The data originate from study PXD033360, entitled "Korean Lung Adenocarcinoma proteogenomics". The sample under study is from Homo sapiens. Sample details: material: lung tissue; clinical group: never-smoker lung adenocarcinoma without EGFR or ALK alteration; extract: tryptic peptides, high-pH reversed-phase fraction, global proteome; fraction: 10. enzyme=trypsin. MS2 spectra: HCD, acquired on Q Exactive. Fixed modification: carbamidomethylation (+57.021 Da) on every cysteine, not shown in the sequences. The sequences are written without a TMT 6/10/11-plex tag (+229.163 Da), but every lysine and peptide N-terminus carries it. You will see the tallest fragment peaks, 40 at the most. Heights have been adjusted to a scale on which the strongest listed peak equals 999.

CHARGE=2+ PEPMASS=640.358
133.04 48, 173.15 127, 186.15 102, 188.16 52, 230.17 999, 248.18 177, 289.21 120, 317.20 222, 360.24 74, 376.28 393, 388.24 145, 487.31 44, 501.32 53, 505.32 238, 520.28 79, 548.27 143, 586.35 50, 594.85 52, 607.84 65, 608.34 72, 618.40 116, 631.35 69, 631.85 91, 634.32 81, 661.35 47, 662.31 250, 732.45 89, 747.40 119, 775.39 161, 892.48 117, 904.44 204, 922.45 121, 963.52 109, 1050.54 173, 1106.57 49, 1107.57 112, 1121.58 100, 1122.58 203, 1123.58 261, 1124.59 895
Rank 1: SACNLEK
P(correct): 0.99
Modified residues: only the fixed ones; Explained intensity: 59%; Bond coverage: 6 of 6; From protein: Myosin-9 (MYH9, P35579); Observed mass: 1278.701 Da; Specificity: one end was not made by the enzyme; Stretches of unproven order: none
Assignments:
230.17 whole tag
376.28 y1
662.31 b4
505.32 y2
317.20 b1
904.44 b6
775.39 b5
388.24 b2
548.27 b3
289.21 a1
747.40 a5
892.48 y5
618.40 y3
963.52 y6
631.85 precursor-NH3^2
732.45 y4
634.32 a4
520.28 a3
360.24 a2
631.35 precursor-H2O^2
133.04 immonium C(cam)
487.31 y2-H2O